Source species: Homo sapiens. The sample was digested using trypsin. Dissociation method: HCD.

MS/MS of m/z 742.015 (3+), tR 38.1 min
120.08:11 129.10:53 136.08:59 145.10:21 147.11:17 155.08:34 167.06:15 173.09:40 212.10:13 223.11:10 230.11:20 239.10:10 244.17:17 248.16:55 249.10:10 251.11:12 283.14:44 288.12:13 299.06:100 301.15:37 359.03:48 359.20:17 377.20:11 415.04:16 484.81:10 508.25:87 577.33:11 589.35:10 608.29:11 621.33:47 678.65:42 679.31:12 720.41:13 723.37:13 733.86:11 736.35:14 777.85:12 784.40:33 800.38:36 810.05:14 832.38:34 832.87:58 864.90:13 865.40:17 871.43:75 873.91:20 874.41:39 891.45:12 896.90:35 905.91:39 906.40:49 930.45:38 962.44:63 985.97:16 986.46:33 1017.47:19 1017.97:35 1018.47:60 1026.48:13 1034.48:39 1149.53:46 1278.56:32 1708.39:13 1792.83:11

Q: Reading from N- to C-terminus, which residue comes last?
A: K, lysine.

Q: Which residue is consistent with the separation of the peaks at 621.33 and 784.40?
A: Between the peaks lies a gap of 163.07, matching tyrosine (Y), for which the residue mass is 163.06.

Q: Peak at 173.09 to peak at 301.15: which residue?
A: Gap of 128.06 observed, consistent with residue mass 128.06 for glutamine (Q).

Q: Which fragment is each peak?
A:
508.25: y4
871.43: y7
962.44: y15(2+)
1018.47: y16-NH3(2+) isotope
136.08: immonium Y
832.87: y13-NH3(2+)
248.16: y2
129.10: y1-H2O
906.40: y14(2+) isotope
621.33: y5
1149.53: y9
283.14: b3-H2O
173.09: b2
874.41: y14-CH4SO(2+) isotope
1034.48: y8
905.91: y14(2+)
930.45: y15-CH4SO(2+)
301.15: b3
1017.97: y16-NH3(2+)
896.90: y14-H2O(2+)
155.08: b2-H2O
832.38: y13-H2O(2+)
784.40: y6
1278.56: y10
145.10: a2
873.91: y14-CH4SO(2+)
230.11: internal TQ
1017.47: y8-NH3
359.20: y3-H2O
147.11: y1
1026.48: y16(2+)
212.10: internal TQ-H2O
251.11: internal YS
377.20: y3
223.11: internal YS-CO

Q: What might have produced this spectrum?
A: ATQLEQM(+15.99)KEDYSYIMETK - 0.99

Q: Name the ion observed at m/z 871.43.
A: m/z 871.43 is y7: the last 7 residues (SYIMETK), charge 1+.

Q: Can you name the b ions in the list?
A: b2 and b3.

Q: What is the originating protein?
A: Structural maintenance of chromosomes protein 6 (SMC6, Q96SB8), residues 213 to 230.

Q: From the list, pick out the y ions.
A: y1, y2, y3, y4, y5, y6, y7, y8, y9, y10, y14, y15 and y16.